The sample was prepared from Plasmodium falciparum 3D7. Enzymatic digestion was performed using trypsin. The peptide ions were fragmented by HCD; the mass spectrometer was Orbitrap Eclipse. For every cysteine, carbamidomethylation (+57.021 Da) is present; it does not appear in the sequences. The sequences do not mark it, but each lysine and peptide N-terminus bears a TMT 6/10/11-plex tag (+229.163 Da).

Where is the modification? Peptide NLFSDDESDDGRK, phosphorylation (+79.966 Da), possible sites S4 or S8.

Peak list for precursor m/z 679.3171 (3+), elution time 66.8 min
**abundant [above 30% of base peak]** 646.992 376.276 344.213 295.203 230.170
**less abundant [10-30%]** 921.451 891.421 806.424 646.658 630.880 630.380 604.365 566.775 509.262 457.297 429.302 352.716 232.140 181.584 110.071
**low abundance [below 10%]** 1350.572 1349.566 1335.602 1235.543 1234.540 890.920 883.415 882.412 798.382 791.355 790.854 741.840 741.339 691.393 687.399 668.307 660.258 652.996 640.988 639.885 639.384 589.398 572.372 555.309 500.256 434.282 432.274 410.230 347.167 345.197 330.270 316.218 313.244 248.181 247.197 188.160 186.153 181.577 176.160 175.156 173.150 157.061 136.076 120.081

Modification at S8 explains b4 at 691.393, b5 at 806.424 and b6 at 921.451; modification at S4 does not. The modification resides on S8; written in full, NLFSDDES[Phospho]DDGRK.

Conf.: high
Annotated peaks: 120.081 [imm F], 230.170 [whole tag], 295.203 [y3²⁺], 316.218 [a1], 344.213 [b1], 352.716 [y4²⁺], 376.276 [y1], 410.230 [y5²⁺], 429.302 [a2], 457.297 [b2], 509.262 [y7-H3PO4²⁺], 566.775 [y8-H3PO4²⁺], 572.372 [y3-NH3], 589.398 [y3], 604.365 [b3], 646.658 [precursor-H3PO4³⁺], 687.399 [y4-NH3], 691.393 [b4], 741.339 [y11-H3PO4²⁺], 741.840 [y11-H3PO4²⁺+i], 806.424 [b5], 921.451 [b6], 1234.540 [b9-H3PO4], 1235.543 [b9-H3PO4+i], 1349.566 [b10-H3PO4], 1350.572 [b10-H3PO4+i]